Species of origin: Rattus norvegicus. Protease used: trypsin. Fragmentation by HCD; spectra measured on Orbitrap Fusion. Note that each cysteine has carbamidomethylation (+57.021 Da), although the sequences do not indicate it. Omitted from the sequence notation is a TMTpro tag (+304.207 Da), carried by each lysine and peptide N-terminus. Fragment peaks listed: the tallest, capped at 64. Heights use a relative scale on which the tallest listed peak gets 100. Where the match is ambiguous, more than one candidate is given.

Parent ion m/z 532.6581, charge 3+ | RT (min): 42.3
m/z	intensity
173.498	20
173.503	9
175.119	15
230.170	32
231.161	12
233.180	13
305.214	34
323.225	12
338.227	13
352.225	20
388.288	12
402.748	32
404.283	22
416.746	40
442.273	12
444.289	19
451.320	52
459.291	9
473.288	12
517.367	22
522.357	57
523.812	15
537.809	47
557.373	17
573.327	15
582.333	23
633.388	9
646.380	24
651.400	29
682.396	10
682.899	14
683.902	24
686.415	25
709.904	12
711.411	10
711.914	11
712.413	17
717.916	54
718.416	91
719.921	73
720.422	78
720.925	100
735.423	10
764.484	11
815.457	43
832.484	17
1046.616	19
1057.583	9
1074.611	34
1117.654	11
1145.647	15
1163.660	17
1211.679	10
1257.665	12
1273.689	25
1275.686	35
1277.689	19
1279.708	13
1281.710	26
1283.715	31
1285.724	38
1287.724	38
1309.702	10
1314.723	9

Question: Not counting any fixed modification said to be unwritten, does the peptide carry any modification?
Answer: None to report.

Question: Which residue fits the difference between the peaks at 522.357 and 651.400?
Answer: The two peaks differ by 129.043; this matches glutamate (E), residue mass 129.043.

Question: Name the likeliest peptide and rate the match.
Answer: RLEELEAK
Confidence: very strong

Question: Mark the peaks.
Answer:
231.16 b1^2+
305.21 tag ion
352.23 b3^2+
416.75 b4^2+
451.32 y1
473.29 b5^2+
522.36 y2
537.81 b6^2+
557.37 b2-NH3
573.33 b7^2+
633.39 y3-H2O
651.40 y3
686.42 b3-NH3
764.48 y4
815.46 b4-NH3
832.48 b4
1046.62 a6
1057.58 b6-NH3
1074.61 b6
1117.65 a7
1145.65 b7

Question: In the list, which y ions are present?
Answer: y1, y2, y3 and y4.